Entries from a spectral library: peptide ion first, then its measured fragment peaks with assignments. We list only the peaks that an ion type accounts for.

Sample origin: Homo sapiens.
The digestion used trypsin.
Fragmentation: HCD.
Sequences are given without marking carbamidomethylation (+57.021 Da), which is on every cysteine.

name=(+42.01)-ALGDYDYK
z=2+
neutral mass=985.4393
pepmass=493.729
# peak_mz|I|Ion
84.081|94|imm(K-NH3)
86.061|649|a1
86.097|627|imm(L/I)
101.107|20|imm(K)
129.102|168|y1-H2O
130.086|24|y1-NH3
136.076|213|imm(Y)
147.113|131|y1
199.144|1000|a2
209.128|83|b2-H2O
227.138|87|b2
251.102|21|internal DY-CO
279.097|105|internal DY
292.166|44|y2-H2O
310.176|467|y2
336.118|44|internal GDY
394.124|19|internal DYD
399.187|24|b4
451.146|133|internal GDYD
588.268|108|y4
703.290|47|y5
742.300|18|y6-H2O
760.315|667|y6
873.395|74|y7
Estimated confidence: secure, 99%

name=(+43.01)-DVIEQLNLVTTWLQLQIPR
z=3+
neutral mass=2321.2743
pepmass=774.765
# peak_mz|I|Ion
131.045|42|a1
159.039|57|b1
159.092|345|imm(W)
175.119|119|y1
200.139|43|internal LN-CO
213.159|62|internal VI
215.138|50|internal IE-CO
228.134|198|internal LN
230.114|128|a2
240.098|107|b2-H2O
242.150|184|internal QL
243.133|112|internal IE
255.144|104|y2-NH3
258.108|1000|b2
272.172|566|y2
288.133|61|internal TW
327.202|73|internal NLV
341.218|104|internal LNL
343.198|70|a3
353.181|79|b3-H2O
356.192|55|internal QLN
370.209|79|internal QLQ
371.192|565|b3
385.255|238|y3
485.236|70|internal EQLN
496.287|47|y4-NH3
500.234|226|b4
513.313|250|y4
626.398|281|y5
628.295|55|b5
737.430|66|y6-NH3
741.380|74|b6
754.457|532|y6
867.541|471|y7
968.510|116|b8
1053.621|297|y8
1154.668|183|y9
1255.714|580|y10
1354.781|261|y11
1467.879|45|y12
Estimated confidence: secure, 99%